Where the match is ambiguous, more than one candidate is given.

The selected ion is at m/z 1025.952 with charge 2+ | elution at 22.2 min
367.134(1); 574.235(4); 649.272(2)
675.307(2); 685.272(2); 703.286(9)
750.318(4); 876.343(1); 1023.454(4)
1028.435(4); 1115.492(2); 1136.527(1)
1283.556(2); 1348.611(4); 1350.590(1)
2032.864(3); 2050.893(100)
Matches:
1. SAAASDAEPDLSSVTSGDENK	high, 90%
Mods: none
Formula: C81H131N23O39
Cleavages seen: 7 of 20
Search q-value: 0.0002
Source protein: Uncharacterized protein (PDIGIT_LOCUS4824, A0A9W4XNP3)
Stretches of unproven order: S1-A7, P9-D10, S13-V14, S16-K21
Peaks accounted for: b7 = 574.24; y6 = 649.27; b8-H2O = 685.27; b8 = 703.29; y7 = 750.32; y10 = 1023.45; b11 = 1028.44; b12 = 1115.49; y11 = 1136.53; b14-H2O = 1283.56; y13 = 1348.61; parent = 2050.89

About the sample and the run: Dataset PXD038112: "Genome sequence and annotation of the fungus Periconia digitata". Source species: Periconia digitata. Experimental condition: strain: Y3 (CNCM I-4278); material: mycelium. Protease: trypsin. Data acquired on timsTOF Pro.